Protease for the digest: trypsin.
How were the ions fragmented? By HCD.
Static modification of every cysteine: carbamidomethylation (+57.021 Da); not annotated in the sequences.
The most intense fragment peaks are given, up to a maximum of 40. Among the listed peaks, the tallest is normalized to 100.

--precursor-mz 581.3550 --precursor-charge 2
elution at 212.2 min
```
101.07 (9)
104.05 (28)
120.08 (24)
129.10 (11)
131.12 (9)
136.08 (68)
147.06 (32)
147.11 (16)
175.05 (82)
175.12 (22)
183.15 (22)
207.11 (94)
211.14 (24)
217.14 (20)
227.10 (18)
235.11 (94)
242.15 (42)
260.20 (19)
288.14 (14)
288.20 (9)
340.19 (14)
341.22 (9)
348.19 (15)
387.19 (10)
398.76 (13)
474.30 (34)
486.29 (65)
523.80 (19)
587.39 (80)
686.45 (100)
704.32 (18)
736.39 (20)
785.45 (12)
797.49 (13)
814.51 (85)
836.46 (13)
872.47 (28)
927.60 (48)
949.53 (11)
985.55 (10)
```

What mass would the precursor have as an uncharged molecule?
The neutral mass is 1160.695 Da, from (m/z − 1.00728) × 2.

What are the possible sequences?
AYLQVLSVLR, probability 0.99

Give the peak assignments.
y1 = 175.12 | y2 = 288.20 | y4 = 474.30 | y5 = 587.39 | y6 = 686.45 | y7 = 814.51 | y8 = 927.60 | b2 = 235.11 | b3 = 348.19 | y7-NH3 = 797.49 | y7-H2O++ = 398.76 | a2 = 207.11 | int LQ = 242.15 | int LQV = 341.22 | imm(Q) = 101.07 | imm(Y) = 136.08

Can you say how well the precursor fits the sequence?
With a calculated m/z of 581.3531, the error comes to +3.2 ppm.

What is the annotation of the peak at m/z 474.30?
m/z: 474.30 | Ion: y4 | Description: the last 4 residues (SVLR), charge 1+

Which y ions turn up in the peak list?
y1, y2, y4, y5, y6, y7 and y8.

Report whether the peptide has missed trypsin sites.
The peptide contains none.